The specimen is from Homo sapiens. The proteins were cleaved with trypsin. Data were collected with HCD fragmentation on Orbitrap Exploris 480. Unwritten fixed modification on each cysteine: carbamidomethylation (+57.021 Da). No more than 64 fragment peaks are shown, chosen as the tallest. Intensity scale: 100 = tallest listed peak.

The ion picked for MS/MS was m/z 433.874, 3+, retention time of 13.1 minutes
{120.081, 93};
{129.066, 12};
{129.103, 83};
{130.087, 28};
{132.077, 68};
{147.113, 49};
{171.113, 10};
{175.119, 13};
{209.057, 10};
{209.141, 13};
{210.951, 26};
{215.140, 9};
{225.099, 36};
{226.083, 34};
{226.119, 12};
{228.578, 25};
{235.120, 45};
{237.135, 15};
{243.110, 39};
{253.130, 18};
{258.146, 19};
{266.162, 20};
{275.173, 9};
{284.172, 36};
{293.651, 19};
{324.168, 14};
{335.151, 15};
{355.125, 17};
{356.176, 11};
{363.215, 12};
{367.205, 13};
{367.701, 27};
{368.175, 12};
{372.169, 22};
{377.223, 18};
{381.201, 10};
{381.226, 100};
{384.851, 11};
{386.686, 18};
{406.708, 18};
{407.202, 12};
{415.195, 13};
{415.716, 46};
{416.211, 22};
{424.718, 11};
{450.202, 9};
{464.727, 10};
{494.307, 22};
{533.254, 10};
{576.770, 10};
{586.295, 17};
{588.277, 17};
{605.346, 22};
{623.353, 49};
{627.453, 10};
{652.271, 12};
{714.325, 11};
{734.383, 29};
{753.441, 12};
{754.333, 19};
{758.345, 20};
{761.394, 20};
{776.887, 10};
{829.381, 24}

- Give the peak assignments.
  immonium F 120.081, y1-H2O 129.103, y1 147.113, y1-NH3 130.087, y8 829.381, b3 372.169, y7 758.345, y2-NH3 258.146, y5 2+ 293.651, y5 586.295, internal SHV 324.168, y8 2+ 415.195, y11 3+ 384.851, b7 714.325, y9 2+ 464.727, y10 2+ 533.254, y11 2+ 576.770, y2 275.173

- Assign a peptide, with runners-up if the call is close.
  FSHVAGDSSHQK
Confidence in the match: firm